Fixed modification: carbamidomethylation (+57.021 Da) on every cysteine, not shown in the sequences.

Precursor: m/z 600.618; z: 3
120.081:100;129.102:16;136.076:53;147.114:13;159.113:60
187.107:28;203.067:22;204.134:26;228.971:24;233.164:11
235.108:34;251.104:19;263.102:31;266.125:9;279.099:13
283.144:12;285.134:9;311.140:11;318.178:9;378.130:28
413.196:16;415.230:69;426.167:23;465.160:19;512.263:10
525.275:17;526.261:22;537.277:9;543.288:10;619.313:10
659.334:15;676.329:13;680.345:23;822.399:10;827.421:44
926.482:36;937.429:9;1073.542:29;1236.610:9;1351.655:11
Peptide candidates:
  VSDFDYFVFHQPNGK | 0.99
PTMs: none; Elemental formula: C85H114N20O24; Calculated monoisotopic mass: 1798.8315 Da; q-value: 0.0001; Observed mass: 1798.832 Da
Fragment ions: 120.081 -> imm F; 415.230 -> y4; 159.113 -> a2; 136.076 -> imm Y; 827.421 -> y7; 926.482 -> y8; 235.108 -> internal-DF-CO; 263.102 -> internal-DF; 1073.542 -> y9; 378.130 -> internal-DFD; 187.107 -> b2; 204.134 -> y2; 680.345 -> y6; 426.167 -> internal-FDY; 526.261 -> y5-NH3; 203.067 -> internal-SD; 465.160 -> internal-SDFD; 251.104 -> internal-DY-CO; 413.196 -> internal-FHQ; 129.102 -> y1-H2O; 676.329 -> y11²⁺; 147.114 -> y1; 279.099 -> internal-DY; 283.144 -> internal-YF-CO; 1351.655 -> y11; 311.140 -> internal-YF; 512.263 -> internal-VFHQ; 543.288 -> y5; 318.178 -> y3; 266.125 -> internal-HQ; 1236.610 -> y10; 537.277 -> y9²⁺; 285.134 -> internal-FH

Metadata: Experimental condition: organism: Metallosphaera javensis; material: whole cells; treatment: none (host monoculture). Protease: trypsin. Recorded with HCD fragmentation (instrument: Orbitrap Exploris 480).